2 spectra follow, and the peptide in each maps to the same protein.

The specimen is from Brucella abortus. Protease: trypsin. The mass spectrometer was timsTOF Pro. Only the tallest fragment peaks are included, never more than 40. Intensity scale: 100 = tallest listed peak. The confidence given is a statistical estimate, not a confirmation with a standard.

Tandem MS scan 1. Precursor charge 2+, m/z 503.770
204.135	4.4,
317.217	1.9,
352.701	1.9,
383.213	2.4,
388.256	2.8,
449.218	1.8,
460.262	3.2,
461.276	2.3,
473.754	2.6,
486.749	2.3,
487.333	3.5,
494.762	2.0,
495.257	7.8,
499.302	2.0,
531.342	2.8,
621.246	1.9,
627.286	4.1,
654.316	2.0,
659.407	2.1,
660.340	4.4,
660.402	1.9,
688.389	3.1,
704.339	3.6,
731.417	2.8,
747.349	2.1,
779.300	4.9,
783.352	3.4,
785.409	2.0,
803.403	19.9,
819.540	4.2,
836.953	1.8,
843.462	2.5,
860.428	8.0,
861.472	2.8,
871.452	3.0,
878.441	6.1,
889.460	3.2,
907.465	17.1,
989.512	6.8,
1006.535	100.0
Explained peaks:
prec+ 1006.535
b7+ 803.403
y8+ 907.465
b8+ 860.428
prec-NH3++ 495.257
y2+ 204.135
b4+ 460.262
y8-H2O+ 889.460
b6+ 688.389
prec-H2O++ 494.762
Suggested sequence: VGFRVEDGK (99%)
Likely interfering peptide: M[Oxidation]SDTAVALGK, charge 2, m/z 504.76; its peaks: y3+ 317.217, y4+ 388.256, y7+ 659.407, y9+ 861.472

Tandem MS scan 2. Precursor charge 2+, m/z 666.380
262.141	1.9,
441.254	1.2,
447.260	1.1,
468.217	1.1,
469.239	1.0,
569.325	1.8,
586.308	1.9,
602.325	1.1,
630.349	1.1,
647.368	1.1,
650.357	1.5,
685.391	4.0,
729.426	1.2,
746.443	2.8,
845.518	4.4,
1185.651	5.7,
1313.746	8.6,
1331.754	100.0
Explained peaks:
prec+ 1331.754
b12+ 1185.651
y8+ 845.518
b7+ 685.391
y7+ 746.443
b6+ 586.308
y2+ 262.141
y7-NH3+ 729.426
y6+ 647.368
y12++ 602.325
y4+ 447.260
y6-NH3+ 630.349
b5-H2O+ 469.239
Suggested sequence: KGDSVVVLSGKDK (99%)

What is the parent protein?
Large ribosomal subunit protein uL24 (rplX, Q57CR9).

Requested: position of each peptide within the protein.
KGDSVVVLSGKDK (6-18), VGFRVEDGK (81-89).

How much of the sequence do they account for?
Of the 103 residues in the protein, the peptides cover 22, or 21%.